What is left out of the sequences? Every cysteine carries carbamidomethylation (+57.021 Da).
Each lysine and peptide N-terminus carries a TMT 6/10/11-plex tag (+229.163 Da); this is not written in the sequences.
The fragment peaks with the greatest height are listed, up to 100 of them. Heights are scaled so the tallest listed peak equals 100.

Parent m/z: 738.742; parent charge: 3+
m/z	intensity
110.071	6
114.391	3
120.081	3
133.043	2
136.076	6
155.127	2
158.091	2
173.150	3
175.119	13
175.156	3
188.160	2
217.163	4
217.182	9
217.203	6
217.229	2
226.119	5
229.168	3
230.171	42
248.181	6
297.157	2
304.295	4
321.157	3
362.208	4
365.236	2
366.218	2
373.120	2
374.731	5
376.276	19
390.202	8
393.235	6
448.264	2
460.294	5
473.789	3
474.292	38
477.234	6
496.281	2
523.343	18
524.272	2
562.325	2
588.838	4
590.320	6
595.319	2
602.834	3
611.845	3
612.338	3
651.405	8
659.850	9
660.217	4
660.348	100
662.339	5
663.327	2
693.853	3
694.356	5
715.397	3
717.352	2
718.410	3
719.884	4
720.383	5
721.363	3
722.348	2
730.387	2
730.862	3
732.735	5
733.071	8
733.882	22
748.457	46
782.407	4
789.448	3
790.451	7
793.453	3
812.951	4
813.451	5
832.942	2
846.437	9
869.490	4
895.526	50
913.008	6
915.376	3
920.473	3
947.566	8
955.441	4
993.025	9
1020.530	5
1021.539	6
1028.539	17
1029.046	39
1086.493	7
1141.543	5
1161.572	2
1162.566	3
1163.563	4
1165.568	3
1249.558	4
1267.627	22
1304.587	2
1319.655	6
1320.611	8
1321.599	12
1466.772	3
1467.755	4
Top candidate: CSLKPCDFPQFK, probability 99%
Modifications: only the fixed ones
Theoretical neutral mass: 2213.1946 Da
Explained intensity: 58%
Backbone bonds with an ion: 10 of 11
Residues whose order the peaks leave open: P5-C6
Peak annotations:
y1	376.276
y2	523.343
y3	651.405
y4	748.457
y4(2+)	374.731
y5	895.526
y5(2+)	448.264
y8	1267.627
y9(2+)	812.951
y10(2+)	869.490
y11(2+)	913.008
b1	390.202
b2	477.234
b3	590.320
b4(2+)	474.292
b6(2+)	602.834
b7(2+)	660.348
b8(2+)	733.882
b9(2+)	782.407
b10(2+)	846.437
y4-NH3(2+)	366.218
a1	362.208
a3	562.325
precursor-H2O(3+)	732.735
precursor-NH3(3+)	733.071
internal PQ	226.119
internal PCD	373.120
Imm-F	120.081
Imm-C(cam)	133.043
whole tag	230.171
y9(2+) M+1	813.451

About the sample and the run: The sample originates from Rattus norvegicus. Recorded for this sample: material: adenohypophysis; multiplexed conditions: negative control and GnRH (gonadorelin) treated. The protease here was trypsin. How were the spectra acquired? On Q Exactive HF, using HCD.